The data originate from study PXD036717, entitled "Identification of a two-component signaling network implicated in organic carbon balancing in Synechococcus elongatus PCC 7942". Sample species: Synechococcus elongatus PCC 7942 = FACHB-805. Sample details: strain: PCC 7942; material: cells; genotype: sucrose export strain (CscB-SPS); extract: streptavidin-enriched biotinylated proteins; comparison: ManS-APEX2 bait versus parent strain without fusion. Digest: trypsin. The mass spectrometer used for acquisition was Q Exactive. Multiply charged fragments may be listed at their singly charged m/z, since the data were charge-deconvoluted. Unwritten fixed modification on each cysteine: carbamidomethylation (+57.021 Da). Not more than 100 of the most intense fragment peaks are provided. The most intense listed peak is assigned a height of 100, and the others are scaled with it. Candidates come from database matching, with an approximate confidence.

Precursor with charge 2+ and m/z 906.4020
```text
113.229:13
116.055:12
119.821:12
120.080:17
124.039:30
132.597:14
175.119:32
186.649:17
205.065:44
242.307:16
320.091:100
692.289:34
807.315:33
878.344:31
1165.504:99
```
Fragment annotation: y1 +R (175.119), y6 (692.289), y7 +N(deam) (807.315), y8 +A (878.344), y11 +VTS (1165.504), b2 +GM(ox) (205.065), b3 +D (320.091)
Shortlist:
1) GM(ox)DITIVTSAN(deam)SDEEGR (confidence 90%)
Molecular formula: C71H118N20O33S; Calculated monoisotopic mass: 1810.7891 Da; Matched intensity: 74%; Cleavages seen: 7 of 16; From protein: Large ribosomal subunit protein uL5 (rplE, Q31L19); Protein positions: 150-166; Observed mass: 1810.789 Da; Order not shown by the fragments: G1-M2, I4-I6, V7-S9, S12-G16